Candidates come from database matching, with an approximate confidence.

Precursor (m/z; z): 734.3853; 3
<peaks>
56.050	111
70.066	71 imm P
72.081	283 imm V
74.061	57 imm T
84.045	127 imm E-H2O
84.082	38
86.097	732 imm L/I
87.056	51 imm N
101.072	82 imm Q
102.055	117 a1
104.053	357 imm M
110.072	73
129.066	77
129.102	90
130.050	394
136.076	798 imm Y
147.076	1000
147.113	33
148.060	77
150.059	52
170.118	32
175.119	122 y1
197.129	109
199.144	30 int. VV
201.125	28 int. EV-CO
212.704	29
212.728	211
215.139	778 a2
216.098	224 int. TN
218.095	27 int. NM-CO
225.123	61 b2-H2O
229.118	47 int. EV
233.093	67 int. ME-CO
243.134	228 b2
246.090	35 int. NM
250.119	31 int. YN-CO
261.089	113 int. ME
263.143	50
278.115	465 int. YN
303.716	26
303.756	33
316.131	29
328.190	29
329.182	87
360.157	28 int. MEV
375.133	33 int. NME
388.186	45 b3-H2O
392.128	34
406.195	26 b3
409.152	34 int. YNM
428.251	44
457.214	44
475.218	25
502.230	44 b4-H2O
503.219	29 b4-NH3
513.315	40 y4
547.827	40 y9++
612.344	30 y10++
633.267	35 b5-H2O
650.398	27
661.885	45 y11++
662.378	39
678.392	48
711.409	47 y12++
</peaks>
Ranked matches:
#1 EIYNMEVVEIPTNRPIQR | 0.90
Explained intensity: 66% | Bonds covered: 8 of 17 | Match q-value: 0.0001 | Source protein: Protein translocase subunit SecA (secA, A0ABM9MYS3) | Species: Fructobacillus tropaeoli | Precursor neutral mass: 2200.134 Da | Residues the ladder does not order: E1-I2, N4-E6, I10-R14, P15-Q17

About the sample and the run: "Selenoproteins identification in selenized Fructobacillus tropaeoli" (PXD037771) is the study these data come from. Organism: Fructobacillus tropaeoli. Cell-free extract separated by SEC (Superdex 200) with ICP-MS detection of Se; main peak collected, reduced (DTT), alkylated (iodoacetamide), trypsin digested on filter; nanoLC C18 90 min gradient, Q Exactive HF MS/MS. Experimental condition: strain: CRL 2034; material: cell-free extract; medium: MRSf; time: 24 h growth; extract: size-exclusion chromatography selenium peak fraction, trypsin digest. enzyme=trypsin. Instrument: Q Exactive HF; fragmentation: HCD.